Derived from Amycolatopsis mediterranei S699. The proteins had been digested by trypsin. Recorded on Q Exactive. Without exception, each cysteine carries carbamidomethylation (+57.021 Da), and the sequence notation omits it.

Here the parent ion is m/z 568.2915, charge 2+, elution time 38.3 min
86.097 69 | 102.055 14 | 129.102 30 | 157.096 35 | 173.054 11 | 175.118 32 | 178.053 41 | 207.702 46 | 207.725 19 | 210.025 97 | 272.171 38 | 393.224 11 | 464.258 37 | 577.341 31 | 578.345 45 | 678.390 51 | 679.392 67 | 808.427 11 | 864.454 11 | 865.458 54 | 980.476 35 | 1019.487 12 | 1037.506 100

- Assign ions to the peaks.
    86.097 L/I immonium
  102.055 E immonium
  129.102 a2
  157.096 b2
  175.118 y1
  393.224 y3
  464.258 y4
  577.341 y5
  678.390 y6
  864.454 y8
  1019.487 y10-NH3

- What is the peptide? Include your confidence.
  VGDGETLAAFR - 99%

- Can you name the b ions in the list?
  b2.

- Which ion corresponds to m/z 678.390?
  m/z 678.390 is labelled y6, which refers to the last 6 residues (TLAAFR), charge 1+.

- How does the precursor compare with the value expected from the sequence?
  Error in ppm: +1.3 (calculated m/z 568.2907).